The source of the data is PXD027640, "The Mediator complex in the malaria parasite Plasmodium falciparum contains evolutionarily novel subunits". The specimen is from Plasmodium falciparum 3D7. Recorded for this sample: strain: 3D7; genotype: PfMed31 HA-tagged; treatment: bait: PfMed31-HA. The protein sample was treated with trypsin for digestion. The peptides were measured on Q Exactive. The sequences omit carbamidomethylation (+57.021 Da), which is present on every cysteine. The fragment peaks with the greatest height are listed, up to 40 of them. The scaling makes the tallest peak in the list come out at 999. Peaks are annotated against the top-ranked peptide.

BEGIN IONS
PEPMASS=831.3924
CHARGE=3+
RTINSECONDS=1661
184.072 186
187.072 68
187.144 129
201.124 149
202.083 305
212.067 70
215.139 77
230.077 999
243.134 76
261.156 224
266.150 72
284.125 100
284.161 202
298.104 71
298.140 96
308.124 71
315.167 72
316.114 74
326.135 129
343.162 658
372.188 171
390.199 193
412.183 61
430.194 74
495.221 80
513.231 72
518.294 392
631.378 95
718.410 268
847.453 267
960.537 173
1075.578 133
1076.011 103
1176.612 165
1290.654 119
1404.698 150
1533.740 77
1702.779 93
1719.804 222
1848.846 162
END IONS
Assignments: y2 +NK (261.156), y3 +E (390.199), y4 +K (518.294), y5 +I (631.378), y6 +S (718.410), y7 +E (847.453), y8 +I (960.537), y10 +TD (1176.612), y11 +N (1290.654), y12 +N (1404.698), y13 +E (1533.740), y15 +GE (1719.804), y16 +E (1848.846), b2 +ND (230.077), b3 +I (343.162), b4 +S (430.194), y3-H2O (372.188), y15-NH3 (1702.779), b2-H2O (212.067), b3-NH3 (326.135), b4-H2O (412.183), b5-H2O (513.231), a2 (202.083), a3 (315.167), internal EG (187.072), internal TI-CO (187.144), internal IS (201.124), internal TI (215.139), internal IE (243.134), internal EGE-H2O (298.104), internal EGE (316.114)
Possible peptides:
1. NDISTIEGEENNTDIESIKENK [confident]
Modified residues: none | Molecular formula: C101H166N28O45 | Calculated mass: 2491.1562 Da | Precursor mass error: -0.3 ppm | Share of listed intensity explained: 85% | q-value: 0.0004 | Protein: Nucleolar preribosomal GTPase, putative (PF3D7_0528800, Q8I3H9) | Residues: 102-123